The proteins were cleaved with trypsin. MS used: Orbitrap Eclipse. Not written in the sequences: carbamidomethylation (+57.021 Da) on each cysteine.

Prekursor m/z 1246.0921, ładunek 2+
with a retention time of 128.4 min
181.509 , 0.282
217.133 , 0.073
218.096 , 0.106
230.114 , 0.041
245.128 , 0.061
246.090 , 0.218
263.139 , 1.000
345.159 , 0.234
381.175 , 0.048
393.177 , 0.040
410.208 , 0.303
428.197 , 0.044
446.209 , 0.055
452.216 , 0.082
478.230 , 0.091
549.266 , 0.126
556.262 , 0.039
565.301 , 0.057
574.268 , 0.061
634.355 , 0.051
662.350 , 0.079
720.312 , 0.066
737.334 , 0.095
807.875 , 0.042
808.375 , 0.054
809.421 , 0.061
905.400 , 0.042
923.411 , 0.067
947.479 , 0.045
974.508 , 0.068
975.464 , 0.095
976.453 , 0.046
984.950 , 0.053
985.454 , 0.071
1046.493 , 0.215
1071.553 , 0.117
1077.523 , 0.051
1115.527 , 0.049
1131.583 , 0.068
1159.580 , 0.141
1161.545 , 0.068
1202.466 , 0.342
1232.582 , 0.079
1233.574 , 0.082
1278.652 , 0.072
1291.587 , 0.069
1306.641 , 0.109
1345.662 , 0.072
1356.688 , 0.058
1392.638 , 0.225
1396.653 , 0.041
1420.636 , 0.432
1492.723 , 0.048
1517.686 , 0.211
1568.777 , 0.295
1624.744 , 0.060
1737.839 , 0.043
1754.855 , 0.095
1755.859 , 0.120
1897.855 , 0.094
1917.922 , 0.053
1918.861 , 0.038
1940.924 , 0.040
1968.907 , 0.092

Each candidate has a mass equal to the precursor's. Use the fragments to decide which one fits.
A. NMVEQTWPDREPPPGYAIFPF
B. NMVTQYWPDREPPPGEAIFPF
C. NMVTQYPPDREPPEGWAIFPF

B.

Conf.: near certain
Ion assignments:
- 218.096: a2
- 230.114: TQ internal
- 245.128: y2-H2O
- 246.090: b2
- 263.139: y2
- 345.159: b3
- 381.175: PPGE internal
- 393.177: TQY internal
- 410.208: y3
- 428.197: b4-H2O
- 446.209: b4
- 452.216: PPGEA internal
- 478.230: PPPGE internal
- 549.266: PPPGEA internal
- 556.262: b5-H2O
- 565.301: PPGEAI internal
- 574.268: b5
- 720.312: b6-NH3
- 737.334: b6
- 807.875: b13²⁺
- 808.375: b13²⁺ M+1
- 905.400: b7-H2O
- 923.411: b7
- 974.508: y9
- 984.950: b17²⁺
- 985.454: b17²⁺ M+1
- 1071.553: y10
- 1291.587: b10
- 1356.688: y12
- 1392.638: a11
- 1420.636: b11
- 1517.686: b12
- 1568.777: y14
- 1737.839: y15-NH3
- 1754.855: y15
- 1755.859: y15 M+1
- 1897.855: b16
- 1917.922: y16
- 1968.907: b17